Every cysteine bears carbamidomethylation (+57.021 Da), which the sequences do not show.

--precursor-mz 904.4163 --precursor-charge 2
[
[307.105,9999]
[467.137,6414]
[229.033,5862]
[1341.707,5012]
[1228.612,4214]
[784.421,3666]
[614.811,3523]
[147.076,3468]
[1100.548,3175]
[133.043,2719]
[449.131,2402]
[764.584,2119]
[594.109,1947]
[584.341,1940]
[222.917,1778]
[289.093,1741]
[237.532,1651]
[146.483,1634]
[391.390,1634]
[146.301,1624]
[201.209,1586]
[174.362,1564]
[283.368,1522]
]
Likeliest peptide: KDVLQAETSQQLCCQ
ID confidence: high, 99%
Chemical formula: C72H122N22O28S2 | Theoretical neutral mass: 1806.8240 Da | Matched intensity: 62% | Precursor neutral mass: 1806.818 Da
Peaks accounted for: Imm-C(cam) 133.043 | y1 147.076 | y2 307.105 | y3 467.137 | b5 584.341 | b11(2+) 614.811 | b7 784.421 | b10 1100.548 | b11 1228.612 | b12 1341.707

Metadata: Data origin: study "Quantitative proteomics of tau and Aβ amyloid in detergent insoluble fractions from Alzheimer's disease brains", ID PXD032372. Organism(s): Homo sapiens. The sample: material: frontal cortex; clinical group: Alzheimer's disease. The protease used was Lys-N. Measured on Orbitrap Eclipse (HCD).